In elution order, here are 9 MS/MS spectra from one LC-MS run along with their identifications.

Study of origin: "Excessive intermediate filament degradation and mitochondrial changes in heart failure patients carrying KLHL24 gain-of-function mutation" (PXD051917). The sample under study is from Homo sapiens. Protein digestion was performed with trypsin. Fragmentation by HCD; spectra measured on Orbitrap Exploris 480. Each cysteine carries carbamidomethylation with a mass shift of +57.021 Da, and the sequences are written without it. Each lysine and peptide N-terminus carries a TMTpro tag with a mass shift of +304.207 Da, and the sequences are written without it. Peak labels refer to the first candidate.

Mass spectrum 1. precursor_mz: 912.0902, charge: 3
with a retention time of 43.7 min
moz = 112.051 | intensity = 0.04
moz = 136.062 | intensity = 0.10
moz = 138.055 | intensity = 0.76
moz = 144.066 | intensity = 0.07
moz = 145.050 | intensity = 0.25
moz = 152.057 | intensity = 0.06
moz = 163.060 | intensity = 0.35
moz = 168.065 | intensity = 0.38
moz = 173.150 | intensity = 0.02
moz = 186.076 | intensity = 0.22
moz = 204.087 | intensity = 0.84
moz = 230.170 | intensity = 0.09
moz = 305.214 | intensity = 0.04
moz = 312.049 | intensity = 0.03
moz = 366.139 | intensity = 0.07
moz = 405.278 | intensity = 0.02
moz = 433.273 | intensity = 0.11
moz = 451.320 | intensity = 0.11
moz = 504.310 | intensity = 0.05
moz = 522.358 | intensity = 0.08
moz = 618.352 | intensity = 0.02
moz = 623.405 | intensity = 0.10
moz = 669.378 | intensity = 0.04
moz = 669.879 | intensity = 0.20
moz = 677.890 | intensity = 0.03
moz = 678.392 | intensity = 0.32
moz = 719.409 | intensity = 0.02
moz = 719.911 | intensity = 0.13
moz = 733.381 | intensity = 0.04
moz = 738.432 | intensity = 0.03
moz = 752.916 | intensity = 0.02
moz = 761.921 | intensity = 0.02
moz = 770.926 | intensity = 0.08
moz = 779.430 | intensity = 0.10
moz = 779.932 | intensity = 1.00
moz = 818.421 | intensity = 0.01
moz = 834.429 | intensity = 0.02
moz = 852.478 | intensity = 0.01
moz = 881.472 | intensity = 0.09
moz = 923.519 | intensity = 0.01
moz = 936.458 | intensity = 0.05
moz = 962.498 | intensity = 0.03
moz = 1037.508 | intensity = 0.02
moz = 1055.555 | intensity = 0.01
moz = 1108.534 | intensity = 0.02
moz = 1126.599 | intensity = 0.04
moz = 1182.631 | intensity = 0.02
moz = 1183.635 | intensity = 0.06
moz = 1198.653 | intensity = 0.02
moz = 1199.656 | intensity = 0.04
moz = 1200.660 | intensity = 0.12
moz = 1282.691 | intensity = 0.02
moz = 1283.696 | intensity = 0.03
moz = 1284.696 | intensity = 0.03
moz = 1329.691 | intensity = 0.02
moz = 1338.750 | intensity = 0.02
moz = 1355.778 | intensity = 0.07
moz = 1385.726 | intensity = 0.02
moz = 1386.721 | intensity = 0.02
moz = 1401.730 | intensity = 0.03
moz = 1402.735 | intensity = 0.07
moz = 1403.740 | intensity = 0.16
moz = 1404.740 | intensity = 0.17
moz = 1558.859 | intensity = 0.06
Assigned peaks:
451.320  y1 +K
522.358  y2 +A
623.405  y3 +T
738.432  y4 +D
852.478  y5 +N
923.519  y6 +A
433.273  b1 +Q
504.310  b2 +A
618.352  b3 +N
733.381  b4 +D
834.429  b5 +T
405.278  a1
138.055  HexNAc fragment oxonium
144.066  HexNAc fragment oxonium
168.065  HexNAc-2H2O oxonium
186.076  HexNAc-H2O oxonium
204.087  HexNAc oxonium
366.139  HexHexNAc oxonium
678.392  Y0^2
779.932  Y1^2
881.472  Y2^2
962.498  Y3^2
1355.778  Y0
1558.859  Y1
305.214  tag ion
Rank 1: QAN[Glycan:HexNAc2Hex6]DTAK (90%)
Modifications: an N-glycan of composition HexNAc2Hex6 on N3 | Intensity explained: 64% | Bond coverage: 6 of 6 | Stretches of unproven order: none

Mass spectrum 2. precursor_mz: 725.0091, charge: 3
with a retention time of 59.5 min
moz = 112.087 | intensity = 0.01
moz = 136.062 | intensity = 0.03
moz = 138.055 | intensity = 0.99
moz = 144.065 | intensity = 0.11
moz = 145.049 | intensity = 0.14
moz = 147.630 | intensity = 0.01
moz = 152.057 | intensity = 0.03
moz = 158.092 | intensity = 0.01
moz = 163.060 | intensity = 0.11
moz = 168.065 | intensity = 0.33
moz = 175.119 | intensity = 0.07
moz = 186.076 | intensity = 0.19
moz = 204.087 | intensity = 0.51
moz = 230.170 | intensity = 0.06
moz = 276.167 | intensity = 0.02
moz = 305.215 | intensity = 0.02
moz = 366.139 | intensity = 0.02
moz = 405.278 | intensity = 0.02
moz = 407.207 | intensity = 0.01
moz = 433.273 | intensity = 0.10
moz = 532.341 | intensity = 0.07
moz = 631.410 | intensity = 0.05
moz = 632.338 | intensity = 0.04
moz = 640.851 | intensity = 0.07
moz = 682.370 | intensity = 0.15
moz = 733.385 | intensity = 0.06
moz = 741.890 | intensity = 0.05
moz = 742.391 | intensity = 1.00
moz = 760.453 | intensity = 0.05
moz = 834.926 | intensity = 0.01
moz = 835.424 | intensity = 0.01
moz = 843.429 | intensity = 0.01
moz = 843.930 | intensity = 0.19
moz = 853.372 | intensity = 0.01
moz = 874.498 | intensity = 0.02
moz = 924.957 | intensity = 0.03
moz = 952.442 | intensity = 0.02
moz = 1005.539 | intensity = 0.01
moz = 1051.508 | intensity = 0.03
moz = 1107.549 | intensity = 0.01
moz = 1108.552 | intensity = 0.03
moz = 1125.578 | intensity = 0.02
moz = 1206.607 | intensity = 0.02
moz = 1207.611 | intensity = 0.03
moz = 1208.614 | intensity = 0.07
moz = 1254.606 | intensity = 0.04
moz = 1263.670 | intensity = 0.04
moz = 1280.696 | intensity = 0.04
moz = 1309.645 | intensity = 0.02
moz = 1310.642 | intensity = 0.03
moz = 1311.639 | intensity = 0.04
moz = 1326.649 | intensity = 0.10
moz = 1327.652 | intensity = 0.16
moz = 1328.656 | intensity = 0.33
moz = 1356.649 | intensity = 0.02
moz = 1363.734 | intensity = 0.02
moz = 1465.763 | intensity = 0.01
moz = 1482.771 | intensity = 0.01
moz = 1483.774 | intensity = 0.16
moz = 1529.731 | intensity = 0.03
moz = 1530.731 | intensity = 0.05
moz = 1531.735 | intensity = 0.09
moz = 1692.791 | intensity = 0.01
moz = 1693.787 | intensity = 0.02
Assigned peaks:
175.119  y1 +R
276.167  y2 +T
407.207  y3 +M
433.273  b1 +Q
532.341  b2 +V
631.410  b3 +V
760.453  b4 +E
874.498  b5 +N
1005.539  b6 +M
158.092  y1-NH3
405.278  a1
138.055  HexNAc fragment oxonium
144.065  HexNAc fragment oxonium
168.065  HexNAc-2H2O oxonium
186.076  HexNAc-H2O oxonium
204.087  HexNAc oxonium
366.139  HexHexNAc oxonium
640.851  Y0^2
742.391  Y1^2
843.930  Y2^2
924.957  Y3^2
1280.696  Y0
1483.774  Y1
112.087  imm R-NH3
305.215  tag ion
Rank 1: QVVEN[Glycan:HexNAc2Hex3]MTR (90%)
Modifications: an N-glycan of composition HexNAc2Hex3 on N5 | Intensity explained: 67% | Bond coverage: 7 of 7 | Stretches of unproven order: none

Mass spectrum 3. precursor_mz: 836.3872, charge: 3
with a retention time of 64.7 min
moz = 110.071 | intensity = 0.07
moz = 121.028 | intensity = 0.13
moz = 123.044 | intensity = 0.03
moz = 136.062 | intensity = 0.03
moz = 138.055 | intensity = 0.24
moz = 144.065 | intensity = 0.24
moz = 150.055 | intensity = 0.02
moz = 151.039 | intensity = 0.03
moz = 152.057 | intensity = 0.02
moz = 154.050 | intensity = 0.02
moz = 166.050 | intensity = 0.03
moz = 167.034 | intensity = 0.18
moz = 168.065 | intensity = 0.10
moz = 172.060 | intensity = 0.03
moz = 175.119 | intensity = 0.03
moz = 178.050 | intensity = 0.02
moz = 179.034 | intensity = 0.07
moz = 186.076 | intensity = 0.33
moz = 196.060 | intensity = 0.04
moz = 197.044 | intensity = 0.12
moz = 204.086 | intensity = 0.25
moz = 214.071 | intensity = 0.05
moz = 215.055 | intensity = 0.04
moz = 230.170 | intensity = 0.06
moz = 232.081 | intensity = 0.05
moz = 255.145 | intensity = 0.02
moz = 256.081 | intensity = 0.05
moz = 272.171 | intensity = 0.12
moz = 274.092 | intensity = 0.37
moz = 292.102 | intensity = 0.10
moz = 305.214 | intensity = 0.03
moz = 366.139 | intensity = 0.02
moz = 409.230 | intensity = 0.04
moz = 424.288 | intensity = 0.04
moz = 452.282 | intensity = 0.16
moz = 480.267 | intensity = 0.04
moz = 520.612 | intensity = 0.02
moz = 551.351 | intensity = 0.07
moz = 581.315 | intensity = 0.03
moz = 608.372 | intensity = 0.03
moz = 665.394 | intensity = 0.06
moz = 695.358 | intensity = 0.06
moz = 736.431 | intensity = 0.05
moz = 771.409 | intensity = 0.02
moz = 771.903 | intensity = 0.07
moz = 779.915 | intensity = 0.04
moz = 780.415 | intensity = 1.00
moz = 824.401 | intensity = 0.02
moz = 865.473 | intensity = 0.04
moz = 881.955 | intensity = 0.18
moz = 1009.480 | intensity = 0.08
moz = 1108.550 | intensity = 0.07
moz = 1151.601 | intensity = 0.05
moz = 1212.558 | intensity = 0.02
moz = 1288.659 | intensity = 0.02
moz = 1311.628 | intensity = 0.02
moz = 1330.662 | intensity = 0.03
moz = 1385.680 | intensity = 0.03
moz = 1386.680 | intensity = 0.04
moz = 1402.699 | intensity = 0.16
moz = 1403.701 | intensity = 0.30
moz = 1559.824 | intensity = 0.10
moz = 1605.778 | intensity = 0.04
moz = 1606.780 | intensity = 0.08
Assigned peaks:
175.119  y1 +R
272.171  y2 +P
409.230  y3 +H
480.267  y4 +A
581.315  y5 +T
695.358  y6 +N
824.401  y7 +E
1009.480  y10 +GGA
1108.550  y11 +V
452.282  b1 +F
551.351  b2 +V
608.372  b3 +G
665.394  b4 +G
736.431  b5 +A
865.473  b6 +E
1151.601  b9 +NTA
1288.659  b10 +H
255.145  y2-NH3
424.288  a1
138.055  HexNAc fragment oxonium
144.065  HexNAc fragment oxonium
168.065  HexNAc-2H2O oxonium
186.076  HexNAc-H2O oxonium
204.086  HexNAc oxonium
274.092  NeuAc-H2O oxonium
292.102  NeuAc oxonium
366.139  HexHexNAc oxonium
520.612  Y0^3
780.415  Y0^2
881.955  Y1^2
1559.824  Y0
110.071  imm H
305.214  tag ion
Rank 1: FVGGAENT[Glycan:O-HexNAc1Hex1NeuAc2]AHPR (90%)
Modifications: O-linked sugar of composition HexNAc1Hex1NeuAc2 on T8 | Intensity explained: 68% | Bond coverage: 11 of 11 | Stretches of unproven order: none

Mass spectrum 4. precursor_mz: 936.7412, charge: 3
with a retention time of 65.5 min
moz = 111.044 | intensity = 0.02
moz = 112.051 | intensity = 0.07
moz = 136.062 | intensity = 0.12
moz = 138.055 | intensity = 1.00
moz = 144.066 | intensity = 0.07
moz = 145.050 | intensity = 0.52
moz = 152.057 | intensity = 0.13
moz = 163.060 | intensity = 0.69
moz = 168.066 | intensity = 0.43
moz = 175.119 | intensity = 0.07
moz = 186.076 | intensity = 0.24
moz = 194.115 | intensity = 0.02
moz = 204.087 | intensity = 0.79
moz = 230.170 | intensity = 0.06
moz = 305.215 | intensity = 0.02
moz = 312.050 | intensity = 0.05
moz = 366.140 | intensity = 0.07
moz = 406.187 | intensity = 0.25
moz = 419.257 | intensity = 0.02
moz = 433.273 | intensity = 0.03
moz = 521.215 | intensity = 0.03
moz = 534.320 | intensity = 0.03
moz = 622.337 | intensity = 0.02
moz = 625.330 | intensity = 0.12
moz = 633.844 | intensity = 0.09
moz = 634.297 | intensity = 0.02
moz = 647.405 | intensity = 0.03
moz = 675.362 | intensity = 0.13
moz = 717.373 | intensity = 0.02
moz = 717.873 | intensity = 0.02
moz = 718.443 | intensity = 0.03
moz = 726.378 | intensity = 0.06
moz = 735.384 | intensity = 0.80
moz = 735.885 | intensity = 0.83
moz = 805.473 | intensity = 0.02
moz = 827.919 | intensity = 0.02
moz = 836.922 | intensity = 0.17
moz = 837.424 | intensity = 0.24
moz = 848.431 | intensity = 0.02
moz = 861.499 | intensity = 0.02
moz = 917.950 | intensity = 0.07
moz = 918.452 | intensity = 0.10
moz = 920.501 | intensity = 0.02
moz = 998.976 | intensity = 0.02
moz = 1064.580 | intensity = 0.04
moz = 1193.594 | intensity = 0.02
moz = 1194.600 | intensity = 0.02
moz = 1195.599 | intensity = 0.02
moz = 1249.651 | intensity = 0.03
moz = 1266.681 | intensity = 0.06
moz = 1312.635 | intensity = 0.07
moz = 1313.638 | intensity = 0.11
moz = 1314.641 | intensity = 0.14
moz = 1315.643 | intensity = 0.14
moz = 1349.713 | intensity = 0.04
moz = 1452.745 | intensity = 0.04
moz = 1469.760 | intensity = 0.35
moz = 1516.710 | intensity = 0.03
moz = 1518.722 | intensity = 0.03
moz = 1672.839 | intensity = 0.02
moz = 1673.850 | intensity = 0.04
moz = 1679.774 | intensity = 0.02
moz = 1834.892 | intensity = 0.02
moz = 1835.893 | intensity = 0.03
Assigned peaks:
175.119  y1 +R
406.187  y3 +CA
521.215  y4 +D
634.297  y5 +L
848.431  y7 +IT
419.257  b1 +N
861.499  b5
138.055  HexNAc fragment oxonium
144.066  HexNAc fragment oxonium
168.066  HexNAc-2H2O oxonium
186.076  HexNAc-H2O oxonium
204.087  HexNAc oxonium
366.140  HexHexNAc oxonium
633.844  Y0^2
735.384  Y1^2
836.922  Y2^2
917.950  Y3^2
998.976  Y4^2
1266.681  Y0
1469.760  Y1
1672.839  Y2
1834.892  Y3
305.215  tag ion
735.885  Y1^2+i
837.424  Y2^2+i
918.452  Y3^2+i
1673.850  Y2+i
1835.893  Y3+i
Rank 1: N[Glycan:HexNAc2Hex7]ITLDCAR as its M+1 isotope (90%)
Modifications: an N-glycan of composition HexNAc2Hex7 on N1 | Intensity explained: 66% | Bond coverage: 5 of 7 | Stretches of unproven order: I2-T3, C6-A7

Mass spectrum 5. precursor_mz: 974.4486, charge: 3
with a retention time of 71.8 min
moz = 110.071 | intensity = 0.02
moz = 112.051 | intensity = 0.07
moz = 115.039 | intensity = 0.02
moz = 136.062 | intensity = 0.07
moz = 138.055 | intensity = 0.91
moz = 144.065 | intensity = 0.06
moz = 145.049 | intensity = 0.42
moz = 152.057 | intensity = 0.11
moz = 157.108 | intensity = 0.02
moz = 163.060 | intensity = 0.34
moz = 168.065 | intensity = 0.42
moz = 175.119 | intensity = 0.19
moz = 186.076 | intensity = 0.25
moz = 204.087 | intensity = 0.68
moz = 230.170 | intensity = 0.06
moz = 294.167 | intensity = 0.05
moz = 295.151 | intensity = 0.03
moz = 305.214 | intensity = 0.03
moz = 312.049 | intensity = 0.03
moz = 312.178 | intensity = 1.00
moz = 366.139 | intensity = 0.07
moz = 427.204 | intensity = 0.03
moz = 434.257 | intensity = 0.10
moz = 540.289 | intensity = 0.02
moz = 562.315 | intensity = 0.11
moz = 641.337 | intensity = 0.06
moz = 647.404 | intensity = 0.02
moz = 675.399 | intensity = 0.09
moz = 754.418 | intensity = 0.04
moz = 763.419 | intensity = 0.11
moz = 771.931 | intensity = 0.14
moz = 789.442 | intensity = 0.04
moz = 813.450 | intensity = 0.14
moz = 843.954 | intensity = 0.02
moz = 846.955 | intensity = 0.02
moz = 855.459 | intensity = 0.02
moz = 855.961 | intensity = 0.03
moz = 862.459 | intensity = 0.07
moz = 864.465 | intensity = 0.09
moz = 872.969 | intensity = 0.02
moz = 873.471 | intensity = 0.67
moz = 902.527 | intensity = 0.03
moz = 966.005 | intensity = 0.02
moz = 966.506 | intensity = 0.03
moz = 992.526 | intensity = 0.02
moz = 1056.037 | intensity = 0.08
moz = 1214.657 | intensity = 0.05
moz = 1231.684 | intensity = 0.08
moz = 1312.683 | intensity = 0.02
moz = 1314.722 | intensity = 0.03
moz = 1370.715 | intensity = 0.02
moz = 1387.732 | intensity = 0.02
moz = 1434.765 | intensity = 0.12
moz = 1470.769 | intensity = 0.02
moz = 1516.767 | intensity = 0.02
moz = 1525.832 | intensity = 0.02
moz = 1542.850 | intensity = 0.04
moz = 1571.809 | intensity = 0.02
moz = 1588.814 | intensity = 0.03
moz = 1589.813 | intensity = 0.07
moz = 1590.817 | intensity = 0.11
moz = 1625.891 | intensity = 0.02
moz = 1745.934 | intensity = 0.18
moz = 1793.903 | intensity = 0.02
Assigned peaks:
175.119  y1 +R
312.178  y2 +H
427.204  y3 +D
540.289  y4 +L
641.337  y5 +T
754.418  y6 +I
434.257  b1 +E
562.315  b2 +Q
675.399  b3 +I
789.442  b4 +N
902.527  b5 +I
1231.684  b8 +TLD
157.108  y1-H2O
294.167  y2-H2O
295.151  y2-NH3
1214.657  b8-NH3
647.404  a3
138.055  HexNAc fragment oxonium
144.065  HexNAc fragment oxonium
168.065  HexNAc-2H2O oxonium
186.076  HexNAc-H2O oxonium
204.087  HexNAc oxonium
366.139  HexHexNAc oxonium
771.931  Y0^2
873.471  Y1^2
1056.037  Y3^2
1542.850  Y0
1745.934  Y1
110.071  imm H
305.214  tag ion
Rank 1: EQIN[Glycan:HexNAc2Hex6]ITLDHR (90%)
Modifications: an N-glycan of composition HexNAc2Hex6 on N4 | Intensity explained: 71% | Bond coverage: 9 of 9 | Stretches of unproven order: none

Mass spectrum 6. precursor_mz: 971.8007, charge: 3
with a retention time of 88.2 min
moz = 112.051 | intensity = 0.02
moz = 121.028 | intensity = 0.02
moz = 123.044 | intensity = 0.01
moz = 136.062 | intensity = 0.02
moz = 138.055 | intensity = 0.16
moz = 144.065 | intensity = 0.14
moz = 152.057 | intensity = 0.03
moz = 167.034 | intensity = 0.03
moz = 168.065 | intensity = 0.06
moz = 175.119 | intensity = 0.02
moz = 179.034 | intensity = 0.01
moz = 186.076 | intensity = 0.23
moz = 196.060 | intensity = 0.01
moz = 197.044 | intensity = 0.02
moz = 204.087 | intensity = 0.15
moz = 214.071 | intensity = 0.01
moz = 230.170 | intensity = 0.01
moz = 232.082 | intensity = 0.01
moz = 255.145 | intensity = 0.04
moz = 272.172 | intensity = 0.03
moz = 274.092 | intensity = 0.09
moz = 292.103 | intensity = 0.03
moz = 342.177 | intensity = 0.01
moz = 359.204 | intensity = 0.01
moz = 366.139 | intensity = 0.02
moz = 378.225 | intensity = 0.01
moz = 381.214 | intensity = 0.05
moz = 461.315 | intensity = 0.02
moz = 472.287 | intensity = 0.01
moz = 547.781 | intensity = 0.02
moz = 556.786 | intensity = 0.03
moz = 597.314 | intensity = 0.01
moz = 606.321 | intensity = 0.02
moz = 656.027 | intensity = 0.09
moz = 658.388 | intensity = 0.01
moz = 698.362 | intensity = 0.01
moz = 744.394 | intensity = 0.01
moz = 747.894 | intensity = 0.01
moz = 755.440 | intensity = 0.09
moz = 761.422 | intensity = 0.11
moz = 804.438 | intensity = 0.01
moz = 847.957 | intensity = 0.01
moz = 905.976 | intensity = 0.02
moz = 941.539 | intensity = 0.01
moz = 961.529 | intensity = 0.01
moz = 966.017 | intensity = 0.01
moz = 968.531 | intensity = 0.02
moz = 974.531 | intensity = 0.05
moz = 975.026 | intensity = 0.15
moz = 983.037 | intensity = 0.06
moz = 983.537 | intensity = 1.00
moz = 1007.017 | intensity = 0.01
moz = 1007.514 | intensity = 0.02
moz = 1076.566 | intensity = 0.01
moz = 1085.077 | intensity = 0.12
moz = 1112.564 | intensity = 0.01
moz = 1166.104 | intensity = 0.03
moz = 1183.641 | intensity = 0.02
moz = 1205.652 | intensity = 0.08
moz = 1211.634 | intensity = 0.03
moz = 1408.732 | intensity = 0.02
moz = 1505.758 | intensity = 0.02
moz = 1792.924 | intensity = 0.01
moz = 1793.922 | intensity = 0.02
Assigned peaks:
175.119  y1 +R
272.172  y2 +P
359.204  y3 +S
472.287  y4 +L
658.388  y6 +SV
755.440  y7 +P
378.225  y7^2
941.539  y9 +SV
1205.652  y11 +TY
1505.758  y15
461.315  b1 +R
761.422  b5
381.214  b5^2
1112.564  b8 +TYS
556.786  b8^2
1211.634  b9 +V
606.321  b9^2
698.362  b11^2 +PS
747.894  b12^2 +V
804.438  b13^2 +L
847.957  b14^2 +S
255.145  y2-NH3
342.177  y3-NH3
744.394  b5-NH3
1007.514  b7-H2O
547.781  b8-H2O^2
597.314  b9-H2O^2
1183.641  a9
138.055  HexNAc fragment oxonium
144.065  HexNAc fragment oxonium
168.065  HexNAc-2H2O oxonium
186.076  HexNAc-H2O oxonium
204.087  HexNAc oxonium
274.092  NeuAc-H2O oxonium
292.103  NeuAc oxonium
366.139  HexHexNAc oxonium
656.027  Y0^3
983.537  Y0^2
1085.077  Y1^2
Rank 1: RGGADTYSVPSVLSPR plus O-linked sugar of composition HexNAc1Hex1NeuAc2 (+947.323 Da), site not determined (90%)

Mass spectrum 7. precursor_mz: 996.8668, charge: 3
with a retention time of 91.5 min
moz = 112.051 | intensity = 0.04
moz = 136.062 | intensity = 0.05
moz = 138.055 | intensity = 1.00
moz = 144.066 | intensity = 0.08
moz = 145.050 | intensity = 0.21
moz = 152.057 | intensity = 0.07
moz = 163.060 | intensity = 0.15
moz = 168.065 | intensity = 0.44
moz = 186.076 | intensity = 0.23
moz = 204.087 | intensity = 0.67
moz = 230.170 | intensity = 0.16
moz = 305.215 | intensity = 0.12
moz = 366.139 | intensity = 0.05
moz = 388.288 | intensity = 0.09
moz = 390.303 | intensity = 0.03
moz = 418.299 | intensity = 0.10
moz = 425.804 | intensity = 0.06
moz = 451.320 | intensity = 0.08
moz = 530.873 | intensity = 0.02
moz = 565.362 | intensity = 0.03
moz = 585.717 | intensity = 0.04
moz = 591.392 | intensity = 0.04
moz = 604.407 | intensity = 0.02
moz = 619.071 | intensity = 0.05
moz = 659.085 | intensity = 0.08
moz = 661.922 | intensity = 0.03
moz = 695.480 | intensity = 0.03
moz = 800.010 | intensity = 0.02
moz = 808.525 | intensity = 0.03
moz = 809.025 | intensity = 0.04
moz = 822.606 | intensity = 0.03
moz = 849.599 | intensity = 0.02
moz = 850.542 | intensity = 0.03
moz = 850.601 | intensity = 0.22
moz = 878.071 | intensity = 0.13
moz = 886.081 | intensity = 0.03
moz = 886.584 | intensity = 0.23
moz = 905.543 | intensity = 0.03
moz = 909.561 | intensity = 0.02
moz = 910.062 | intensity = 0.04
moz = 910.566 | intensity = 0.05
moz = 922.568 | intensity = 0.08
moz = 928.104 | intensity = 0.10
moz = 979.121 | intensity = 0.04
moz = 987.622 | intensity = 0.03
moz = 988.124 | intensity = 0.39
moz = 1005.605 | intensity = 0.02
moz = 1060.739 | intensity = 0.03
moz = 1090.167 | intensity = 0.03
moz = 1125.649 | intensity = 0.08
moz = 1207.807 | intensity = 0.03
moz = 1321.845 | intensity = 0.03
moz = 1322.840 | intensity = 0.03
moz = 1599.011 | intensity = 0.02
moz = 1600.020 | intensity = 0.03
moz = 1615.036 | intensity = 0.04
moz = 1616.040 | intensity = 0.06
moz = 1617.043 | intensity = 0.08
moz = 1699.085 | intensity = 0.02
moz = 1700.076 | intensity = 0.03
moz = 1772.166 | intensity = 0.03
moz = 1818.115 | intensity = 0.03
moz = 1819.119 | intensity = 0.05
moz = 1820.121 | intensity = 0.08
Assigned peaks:
451.320  y1 +K
565.362  y2 +N
922.568  y5 +PLF
418.299  b1 +L
850.601  b2 +K
425.804  b2^2
1060.739  b4 +PL
530.873  b4^2
1207.807  b5 +F
604.407  b5^2
1321.845  b6 +N
905.543  y5-NH3
390.303  a1
822.606  a2
138.055  HexNAc fragment oxonium
144.066  HexNAc fragment oxonium
168.065  HexNAc-2H2O oxonium
186.076  HexNAc-H2O oxonium
204.087  HexNAc oxonium
366.139  HexHexNAc oxonium
591.392  Y0^3
659.085  Y1^3
886.584  Y0^2
988.124  Y1^2
1772.166  Y0
305.215  tag ion
1322.840  b6+i
Rank 1: LKPLFN[Glycan:HexNAc2Hex5]K (90%)
Modifications: an N-glycan of composition HexNAc2Hex5 on N6 | Intensity explained: 67% | Bond coverage: 5 of 6 | Stretches of unproven order: P3-L4

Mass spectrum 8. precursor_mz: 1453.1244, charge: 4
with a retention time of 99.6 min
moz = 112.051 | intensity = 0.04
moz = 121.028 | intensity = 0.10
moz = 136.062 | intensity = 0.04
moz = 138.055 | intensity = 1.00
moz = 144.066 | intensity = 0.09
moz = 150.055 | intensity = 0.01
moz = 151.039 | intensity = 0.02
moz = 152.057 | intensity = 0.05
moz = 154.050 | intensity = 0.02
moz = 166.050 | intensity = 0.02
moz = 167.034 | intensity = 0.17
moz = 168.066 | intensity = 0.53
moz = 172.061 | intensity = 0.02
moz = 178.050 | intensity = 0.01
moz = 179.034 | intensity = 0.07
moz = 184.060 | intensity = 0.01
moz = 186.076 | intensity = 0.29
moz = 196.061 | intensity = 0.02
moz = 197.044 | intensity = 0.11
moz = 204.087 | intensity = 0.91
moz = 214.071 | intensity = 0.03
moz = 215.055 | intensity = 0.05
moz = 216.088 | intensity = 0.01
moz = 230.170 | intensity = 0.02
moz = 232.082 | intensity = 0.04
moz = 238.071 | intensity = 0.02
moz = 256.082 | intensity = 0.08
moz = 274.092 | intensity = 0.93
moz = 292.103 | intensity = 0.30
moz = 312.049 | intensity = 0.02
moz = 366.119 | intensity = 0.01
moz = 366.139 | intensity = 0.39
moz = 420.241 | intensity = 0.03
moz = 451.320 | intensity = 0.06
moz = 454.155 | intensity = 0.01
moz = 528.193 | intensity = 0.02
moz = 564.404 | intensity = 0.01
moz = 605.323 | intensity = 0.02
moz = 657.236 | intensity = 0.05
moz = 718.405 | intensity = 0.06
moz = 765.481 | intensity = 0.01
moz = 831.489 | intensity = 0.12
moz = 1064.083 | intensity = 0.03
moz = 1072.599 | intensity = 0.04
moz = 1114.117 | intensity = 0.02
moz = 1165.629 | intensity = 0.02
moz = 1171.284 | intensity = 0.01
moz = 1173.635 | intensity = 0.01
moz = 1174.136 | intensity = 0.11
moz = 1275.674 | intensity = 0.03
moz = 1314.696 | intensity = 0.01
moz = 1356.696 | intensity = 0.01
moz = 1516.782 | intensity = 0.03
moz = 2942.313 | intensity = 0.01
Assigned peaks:
451.320  y1 +K
564.404  y2 +I
765.481  y4 +SN
420.241  b1 +D
605.323  b3 +GQ
718.405  b4 +L
831.489  b5 +L
138.055  HexNAc fragment oxonium
144.066  HexNAc fragment oxonium
168.066  HexNAc-2H2O oxonium
186.076  HexNAc-H2O oxonium
204.087  HexNAc oxonium
274.092  NeuAc-H2O oxonium
292.103  NeuAc oxonium
366.139  HexHexNAc oxonium
528.193  Hex2HexNAc oxonium
657.236  HexHexNAcNeuAc oxonium
1072.599  Y0^2
1174.136  Y1^2
1275.674  Y2^2
1356.696  Y3^2
Rank 1: DGQLLPSSNYSNIK, glycosylated (about 3664 Da of glycan, composition uncertain), taking the precursor as the M+1 isotope peak (90%)

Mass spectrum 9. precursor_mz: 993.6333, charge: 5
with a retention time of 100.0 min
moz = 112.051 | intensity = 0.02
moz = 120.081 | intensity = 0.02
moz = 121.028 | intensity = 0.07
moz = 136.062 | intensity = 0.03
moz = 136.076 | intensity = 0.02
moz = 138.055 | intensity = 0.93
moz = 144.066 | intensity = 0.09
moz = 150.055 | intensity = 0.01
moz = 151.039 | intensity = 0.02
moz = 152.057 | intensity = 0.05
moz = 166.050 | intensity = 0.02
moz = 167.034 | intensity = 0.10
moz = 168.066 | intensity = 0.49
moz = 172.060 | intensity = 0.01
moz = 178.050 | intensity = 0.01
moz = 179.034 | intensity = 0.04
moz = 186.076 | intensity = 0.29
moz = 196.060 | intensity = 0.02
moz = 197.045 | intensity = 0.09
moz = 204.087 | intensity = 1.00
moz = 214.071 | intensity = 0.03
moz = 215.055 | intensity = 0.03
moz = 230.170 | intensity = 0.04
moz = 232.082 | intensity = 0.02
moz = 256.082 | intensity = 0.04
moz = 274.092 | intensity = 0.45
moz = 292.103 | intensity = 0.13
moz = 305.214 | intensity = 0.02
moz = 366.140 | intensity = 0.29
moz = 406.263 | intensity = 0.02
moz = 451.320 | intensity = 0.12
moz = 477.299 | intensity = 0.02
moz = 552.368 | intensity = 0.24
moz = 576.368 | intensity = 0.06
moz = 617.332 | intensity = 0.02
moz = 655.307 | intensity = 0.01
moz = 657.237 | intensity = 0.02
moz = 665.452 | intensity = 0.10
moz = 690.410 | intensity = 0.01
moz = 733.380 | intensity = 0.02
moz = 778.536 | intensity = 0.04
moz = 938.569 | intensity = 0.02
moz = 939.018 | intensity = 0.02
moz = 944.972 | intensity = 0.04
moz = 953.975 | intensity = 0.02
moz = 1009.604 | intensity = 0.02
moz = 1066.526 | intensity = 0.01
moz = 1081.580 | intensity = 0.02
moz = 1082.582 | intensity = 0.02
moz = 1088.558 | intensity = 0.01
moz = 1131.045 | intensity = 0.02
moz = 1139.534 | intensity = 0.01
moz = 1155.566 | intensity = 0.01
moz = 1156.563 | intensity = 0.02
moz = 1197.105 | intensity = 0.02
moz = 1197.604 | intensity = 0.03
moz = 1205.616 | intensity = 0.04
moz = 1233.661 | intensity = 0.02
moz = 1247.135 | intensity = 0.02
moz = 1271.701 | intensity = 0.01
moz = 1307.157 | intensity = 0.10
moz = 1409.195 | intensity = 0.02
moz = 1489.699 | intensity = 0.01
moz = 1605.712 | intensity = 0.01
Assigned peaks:
451.320  y1 +K
552.368  y2 +T
665.452  y3 +I
778.536  y4 +L
938.569  y5 +C
1009.604  y6 +A
1271.701  y8 +FD
406.263  b1 +T
477.299  b2 +A
576.368  b3 +V
690.410  b4 +N
1139.534  b8
138.055  HexNAc fragment oxonium
144.066  HexNAc fragment oxonium
168.066  HexNAc-2H2O oxonium
186.076  HexNAc-H2O oxonium
204.087  HexNAc oxonium
274.092  NeuAc-H2O oxonium
292.103  NeuAc oxonium
366.140  HexHexNAc oxonium
657.237  HexHexNAcNeuAc oxonium
1205.616  Y0^2
1307.157  Y1^2
120.081  imm F
305.214  tag ion
Rank 1: TAVNCSSDFDACLITK carrying about 2554 Da of N-glycan of unsettled composition (90%)